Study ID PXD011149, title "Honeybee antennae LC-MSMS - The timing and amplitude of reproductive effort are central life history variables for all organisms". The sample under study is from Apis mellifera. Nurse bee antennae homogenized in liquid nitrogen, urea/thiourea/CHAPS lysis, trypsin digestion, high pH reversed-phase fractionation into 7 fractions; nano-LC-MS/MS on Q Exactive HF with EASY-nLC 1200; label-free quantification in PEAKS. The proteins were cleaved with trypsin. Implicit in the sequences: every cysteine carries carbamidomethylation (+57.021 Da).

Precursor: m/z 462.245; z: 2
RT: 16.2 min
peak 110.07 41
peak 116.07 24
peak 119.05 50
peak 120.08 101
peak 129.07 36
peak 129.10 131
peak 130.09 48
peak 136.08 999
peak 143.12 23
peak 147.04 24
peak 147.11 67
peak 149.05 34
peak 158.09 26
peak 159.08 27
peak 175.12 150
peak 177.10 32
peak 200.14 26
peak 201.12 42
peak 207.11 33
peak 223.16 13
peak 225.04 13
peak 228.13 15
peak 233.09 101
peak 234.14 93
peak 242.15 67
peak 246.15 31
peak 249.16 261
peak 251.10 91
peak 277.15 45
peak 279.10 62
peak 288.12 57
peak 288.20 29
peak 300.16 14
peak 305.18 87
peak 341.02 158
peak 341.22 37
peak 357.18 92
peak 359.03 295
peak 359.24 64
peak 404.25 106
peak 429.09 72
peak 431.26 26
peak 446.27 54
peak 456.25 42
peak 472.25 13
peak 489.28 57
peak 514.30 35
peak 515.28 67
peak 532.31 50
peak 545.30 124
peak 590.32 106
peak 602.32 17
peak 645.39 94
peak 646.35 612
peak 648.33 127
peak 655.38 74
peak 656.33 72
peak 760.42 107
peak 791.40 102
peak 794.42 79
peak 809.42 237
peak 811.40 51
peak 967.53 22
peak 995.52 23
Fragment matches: 147.11 (y1 +K) | 234.14 (y2 +S) | 305.18 (y3 +A) | 404.25 (y4 +V) | 532.31 (y5 +Q) | 645.39 (y6 +I) | 760.42 (y7 +D) | 279.10 (b2 +YD) | 129.10 (y1-H2O) | 130.09 (y1-NH3) | 514.30 (y5-H2O) | 515.28 (y5-NH3) | 251.10 (a2) | 341.22 (IQV internal) | 357.18 (DIQ internal) | 456.25 (DIQV internal) | 136.08 (Imm-Y)
Putative peptide: YDIQVASK
P(correct): 0.99
Theoretical neutral mass: 922.4760 Da | Explained intensity: 37% | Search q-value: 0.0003 | Protein match: Apolipophorins (LOC408961, A0A7M7SQ18) | Location: 1561-1568 | Neutral mass: 922.475 Da | Stretches of unproven order: none
Likely interfering peptide: IYTGEIAR/2 at m/z 461.75, with 175.12 (y1) | 246.15 (y2) | 277.15 (b2) | 359.24 (y3) | 545.30 (y5) | 646.35 (y6) | 809.42 (y7)